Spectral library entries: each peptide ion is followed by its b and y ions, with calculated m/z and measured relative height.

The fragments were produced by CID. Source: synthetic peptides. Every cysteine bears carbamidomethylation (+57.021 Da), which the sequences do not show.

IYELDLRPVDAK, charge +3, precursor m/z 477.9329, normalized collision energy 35
mz 218.1499 intens 130 y2
mz 277.1547 intens 110 b2
mz 399.7452 intens 450 y7++
mz 406.1973 intens 40 b3
mz 452.2504 intens 20 b7++
mz 457.2587 intens 20 y8++
mz 513.8007 intens 100 y9++
mz 519.2813 intens 10 b4
mz 529.2980 intens 20 y5
mz 578.3220 intens 999 y10++
mz 607.8244 intens 110 b10++
mz 634.3083 intens 110 b5
mz 659.8537 intens 280 y11++
mz 903.4935 intens 30 b7

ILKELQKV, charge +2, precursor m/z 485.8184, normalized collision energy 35
mz 227.1754 intens 275 b2
mz 246.1812 intens 175 y2
mz 355.2704 intens 50 b3
mz 372.7343 intens 899 y6++
mz 374.2398 intens 75 y3
mz 427.2789 intens 400 b7++
mz 429.2764 intens 375 y7++
mz 597.3970 intens 100 b5
mz 616.3665 intens 375 y5
mz 725.4556 intens 350 b6
mz 744.4614 intens 999 y6
mz 853.5505 intens 50 b7
mz 857.5455 intens 100 y7

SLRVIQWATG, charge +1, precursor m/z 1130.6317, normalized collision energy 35
mz 357.2245 intens 319 b3
mz 434.2034 intens 275 y4
mz 456.2929 intens 290 b4
mz 562.2620 intens 43 y5
mz 569.3770 intens 434 b5
mz 675.3461 intens 29 y6
mz 697.4355 intens 622 b6
mz 883.5148 intens 709 b7
mz 930.5156 intens 550 y8
mz 954.5519 intens 637 b8
mz 1043.5996 intens 232 y9
mz 1055.5996 intens 999 b9

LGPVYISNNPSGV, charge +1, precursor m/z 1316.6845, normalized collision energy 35
mz 473.2354 intens 111 y5
mz 530.2973 intens 222 b5
mz 587.2784 intens 55 y6
mz 643.3813 intens 389 b6
mz 674.3104 intens 527 y7
mz 730.4134 intens 139 b7
mz 787.3945 intens 389 y8
mz 844.4564 intens 222 b8
mz 950.4578 intens 611 y9
mz 958.4993 intens 999 b9
mz 1055.5520 intens 83 b10
mz 1142.5841 intens 194 b11
mz 1146.5790 intens 638 y11
mz 1199.6055 intens 555 b12
mz 1203.6005 intens 111 y12

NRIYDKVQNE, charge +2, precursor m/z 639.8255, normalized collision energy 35
mz 262.1034 intens 200 y2
mz 271.1513 intens 108 b2
mz 309.1663 intens 31 y5++
mz 384.2354 intens 108 b3
mz 390.1619 intens 215 y3
mz 445.2481 intens 77 b7++
mz 489.2303 intens 61 y4
mz 509.2774 intens 307 b8++
mz 547.2987 intens 384 b4
mz 566.2989 intens 338 b9++
mz 582.8040 intens 31 y9++
mz 617.3253 intens 983 y5
mz 662.3256 intens 999 b5
mz 732.3522 intens 169 y6
mz 790.4206 intens 415 b6
mz 889.4890 intens 615 b7
mz 895.4156 intens 46 y7
mz 1008.4996 intens 92 y8
mz 1017.5476 intens 415 b8

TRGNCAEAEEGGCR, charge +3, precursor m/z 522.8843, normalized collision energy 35
mz 175.1190 intens 30 y1
mz 196.5892 intens 10 y3++
mz 215.1139 intens 10 b4++
mz 225.0999 intens 10 y4++
mz 258.1561 intens 30 b2
mz 289.6212 intens 50 y5++
mz 295.1292 intens 20 b5++
mz 315.1775 intens 10 b3
mz 330.6477 intens 70 b6++
mz 335.1496 intens 70 y2
mz 354.1425 intens 50 y6++
mz 389.6610 intens 160 y7++
mz 392.1711 intens 250 y3
mz 395.1690 intens 210 b7++
mz 429.2205 intens 40 b4
mz 430.6876 intens 300 b8++
mz 449.1925 intens 999 y4
mz 454.1823 intens 80 y8++
mz 489.7009 intens 130 y9++
mz 495.2089 intens 709 b9++
mz 559.7302 intens 679 b10++
mz 578.2351 intens 579 y5
mz 588.2409 intens 360 b11++
mz 589.2511 intens 90 b5
mz 616.7516 intens 50 b12++
mz 626.7377 intens 20 y11++
mz 655.2484 intens 60 y12++
mz 660.2882 intens 90 b6
mz 696.7670 intens 160 b13++
mz 707.2777 intens 280 y6
mz 733.2990 intens 170 y13++
mz 778.3148 intens 170 y7
mz 789.3308 intens 170 b7
mz 860.3679 intens 110 b8
mz 907.3574 intens 50 y8
mz 989.4105 intens 50 b9

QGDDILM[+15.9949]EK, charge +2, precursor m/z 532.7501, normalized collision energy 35
mz 186.0873 intens 20 b2
mz 276.1554 intens 280 y2
mz 301.1143 intens 30 b3
mz 416.1412 intens 60 b4
mz 423.1908 intens 999 y3
mz 440.2101 intens 40 y7++
mz 468.7208 intens 40 y8++
mz 536.2748 intens 70 y4
mz 642.3093 intens 70 b6
mz 649.3589 intens 300 y5
mz 764.3859 intens 120 y6
mz 789.3447 intens 40 b7
mz 879.4128 intens 90 y7
mz 918.3873 intens 30 b8
mz 936.4343 intens 50 y8

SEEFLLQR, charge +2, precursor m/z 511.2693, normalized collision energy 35
mz 175.1190 intens 100 y1
mz 217.0819 intens 460 b2
mz 303.1775 intens 380 y2
mz 338.7107 intens 20 y5++
mz 346.1245 intens 260 b3
mz 403.2320 intens 140 y6++
mz 416.2616 intens 679 y3
mz 467.7533 intens 90 y7++
mz 493.1929 intens 999 b4
mz 529.3456 intens 420 y4
mz 606.2770 intens 300 b5
mz 676.4141 intens 679 y5
mz 719.3610 intens 230 b6
mz 805.4567 intens 969 y6
mz 847.4196 intens 120 b7

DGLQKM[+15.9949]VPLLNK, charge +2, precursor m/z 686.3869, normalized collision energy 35
mz 261.1557 intens 98 y2
mz 286.1397 intens 59 b3
mz 374.2398 intens 78 y3
mz 394.7022 intens 20 b7++
mz 414.1983 intens 39 b4
mz 443.2286 intens 39 b8++
mz 479.7914 intens 39 y8++
mz 487.3239 intens 59 y4
mz 542.2933 intens 59 b5
mz 543.8206 intens 78 y9++
mz 556.3126 intens 78 b10++
mz 584.3766 intens 431 y5
mz 600.3627 intens 137 y10++
mz 613.3341 intens 59 b11++
mz 628.8734 intens 999 y11++
mz 788.3971 intens 255 b7
mz 830.4804 intens 157 y7
mz 885.4499 intens 39 b8
mz 958.5754 intens 137 y8
mz 998.5339 intens 98 b9
mz 1086.6340 intens 39 y9
mz 1111.6180 intens 157 b10
mz 1225.6609 intens 39 b11
mz 1256.7395 intens 20 y11